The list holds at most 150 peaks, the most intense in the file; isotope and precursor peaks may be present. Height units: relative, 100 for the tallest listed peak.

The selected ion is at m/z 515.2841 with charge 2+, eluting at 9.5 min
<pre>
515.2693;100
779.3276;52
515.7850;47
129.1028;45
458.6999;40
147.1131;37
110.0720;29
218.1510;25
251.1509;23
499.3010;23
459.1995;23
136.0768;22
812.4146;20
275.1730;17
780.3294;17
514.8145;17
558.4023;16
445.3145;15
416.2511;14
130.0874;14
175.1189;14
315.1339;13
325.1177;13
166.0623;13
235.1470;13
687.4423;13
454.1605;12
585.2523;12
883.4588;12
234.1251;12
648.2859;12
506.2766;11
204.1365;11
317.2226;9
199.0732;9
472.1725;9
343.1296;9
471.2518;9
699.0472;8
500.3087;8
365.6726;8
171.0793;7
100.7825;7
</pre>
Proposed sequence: (-18.01)-ESGSELKVAK
Probability: 0.70
Precursor neutral mass: 1028.554 Da
Annotated peaks: 129.1028 -> y1-H2O, 130.0874 -> y1-NH3, 147.1131 -> y1, 171.0793 -> a2, 199.0732 -> b2, 218.1510 -> y2, 315.1339 -> a4, 317.2226 -> y3, 325.1177 -> b4-H2O, 343.1296 -> b4, 416.2511 -> y8++, 445.3145 -> y4, 454.1605 -> b5-H2O, 472.1725 -> b5, 506.2766 -> prec-H2O++, 558.4023 -> y5, 585.2523 -> b6, 687.4423 -> y6, 812.4146 -> b8, 883.4588 -> b9

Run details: Taxonomy: Desulfofundulus sp. TPOSR. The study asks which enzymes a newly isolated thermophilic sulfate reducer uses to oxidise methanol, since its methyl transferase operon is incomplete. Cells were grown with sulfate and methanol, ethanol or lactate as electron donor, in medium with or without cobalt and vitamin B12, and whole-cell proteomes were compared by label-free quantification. Experimental condition: strain: TPOSR (DSM 110707); genome: GCF_011393055.1; material: cells; treatment: lactate (20 mM) as electron donor; time: mid-exponential phase. Protein cleavage by trypsin. Acquisition details: instrument Orbitrap Exploris 480, fragmentation HCD.